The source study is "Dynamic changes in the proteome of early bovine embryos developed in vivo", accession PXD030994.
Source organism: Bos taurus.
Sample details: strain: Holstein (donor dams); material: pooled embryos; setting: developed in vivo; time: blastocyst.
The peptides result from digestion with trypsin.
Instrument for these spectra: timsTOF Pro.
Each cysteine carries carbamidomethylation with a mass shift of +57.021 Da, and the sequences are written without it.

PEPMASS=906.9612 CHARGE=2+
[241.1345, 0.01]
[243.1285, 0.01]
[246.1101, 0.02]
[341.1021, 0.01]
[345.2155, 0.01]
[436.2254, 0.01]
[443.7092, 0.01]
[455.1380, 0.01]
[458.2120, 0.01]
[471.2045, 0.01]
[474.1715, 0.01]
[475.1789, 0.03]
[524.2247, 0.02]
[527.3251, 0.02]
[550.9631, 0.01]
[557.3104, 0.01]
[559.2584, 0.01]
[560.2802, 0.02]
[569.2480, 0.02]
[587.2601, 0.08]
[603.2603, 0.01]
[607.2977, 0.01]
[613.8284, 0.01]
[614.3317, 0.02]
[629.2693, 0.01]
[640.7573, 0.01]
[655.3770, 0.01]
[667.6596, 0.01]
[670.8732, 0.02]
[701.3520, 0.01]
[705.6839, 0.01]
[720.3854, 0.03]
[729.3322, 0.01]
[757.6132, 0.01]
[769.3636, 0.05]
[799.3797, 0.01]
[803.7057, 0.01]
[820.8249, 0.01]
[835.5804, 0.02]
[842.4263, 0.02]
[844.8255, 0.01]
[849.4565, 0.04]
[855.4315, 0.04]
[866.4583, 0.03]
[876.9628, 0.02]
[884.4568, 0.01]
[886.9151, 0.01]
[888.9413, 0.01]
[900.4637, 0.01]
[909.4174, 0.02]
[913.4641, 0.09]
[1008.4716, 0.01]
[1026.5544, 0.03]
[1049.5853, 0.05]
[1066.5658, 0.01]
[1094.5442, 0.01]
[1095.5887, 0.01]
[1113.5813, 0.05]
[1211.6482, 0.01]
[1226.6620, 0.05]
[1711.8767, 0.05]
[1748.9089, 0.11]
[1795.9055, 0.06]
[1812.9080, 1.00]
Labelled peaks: 913.4641 -> y9, 1026.5544 -> y10, 1113.5813 -> y11, 1226.6620 -> y12, 587.2601 -> b6, 900.4637 -> b9, 1094.5442 -> b11, 527.3251 -> y5-CH4SO, 1049.5853 -> y11-CH4SO, 769.3636 -> b8-H2O
Proposed peptide: EGDTAILSLGHGAM[Oxidation]VAVR
Confidence: 0.90
Chemical formula: C76H129N23O26S
Theoretical neutral mass: 1811.9200 Da
Taxon: Bos taurus
Stretches of unproven order: E1-I6, G10-H11, G12-R18